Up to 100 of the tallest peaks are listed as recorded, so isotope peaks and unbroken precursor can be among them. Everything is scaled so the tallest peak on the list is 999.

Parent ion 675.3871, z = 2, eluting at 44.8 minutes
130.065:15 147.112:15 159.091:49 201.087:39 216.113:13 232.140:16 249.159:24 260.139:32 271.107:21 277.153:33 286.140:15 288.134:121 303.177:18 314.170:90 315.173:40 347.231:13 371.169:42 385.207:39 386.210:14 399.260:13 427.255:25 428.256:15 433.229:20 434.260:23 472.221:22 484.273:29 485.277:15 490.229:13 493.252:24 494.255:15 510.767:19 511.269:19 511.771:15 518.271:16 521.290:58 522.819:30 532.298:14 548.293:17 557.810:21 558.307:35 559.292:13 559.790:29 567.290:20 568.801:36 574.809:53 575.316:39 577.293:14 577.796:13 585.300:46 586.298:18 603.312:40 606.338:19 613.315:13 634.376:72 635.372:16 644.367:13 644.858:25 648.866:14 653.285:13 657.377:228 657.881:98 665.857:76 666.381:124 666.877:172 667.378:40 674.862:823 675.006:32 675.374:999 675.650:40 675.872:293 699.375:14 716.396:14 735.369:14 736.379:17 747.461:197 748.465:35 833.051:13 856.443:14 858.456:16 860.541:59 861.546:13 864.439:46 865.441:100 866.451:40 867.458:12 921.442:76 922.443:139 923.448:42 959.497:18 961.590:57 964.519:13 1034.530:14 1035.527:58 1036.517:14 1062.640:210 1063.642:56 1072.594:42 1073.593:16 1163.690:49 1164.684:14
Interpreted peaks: y1 +K = 147.112 | y3 +SL = 347.231 | y4 +S = 434.260 | y5 +S = 521.290 | y6 +I = 634.376 | y7 +I = 747.461 | y8 +I = 860.541 | y9 +T = 961.590 | y10 +T = 1062.640 | y11 +T = 1163.690 | b2 +WT = 288.134 | b4 +TT = 490.229 | b5 +I = 603.312 | b6 +I = 716.396 | y10-H2O++ = 522.819 | b3-H2O = 371.169 | b4-H2O = 472.221 | b5-H2O = 585.300 | a2 = 260.139 | a5 = 575.316 | prec-H2O++ = 666.381 | prec-NH3++ = 666.877 | imm. W = 159.091 | b5-H2O 13C = 586.298 | prec-NH3++ 13C = 667.378 | y7 13C = 748.465 | y8 13C = 861.546 | y10 13C = 1063.642 | y11 13C = 1164.684
Shortlist:
1. WTTTIIISSSLK (almost certain, 99%)
PTMs: none
Chemical formula: C62H104N14O19
Explained intensity: 28%
Neutral mass: 1348.760 Da
Order taken from the database: S10-L11

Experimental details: Recorded for this sample: run type: standard. Spectra were acquired by HCD fragmentation. Sample: chemically synthesised peptides.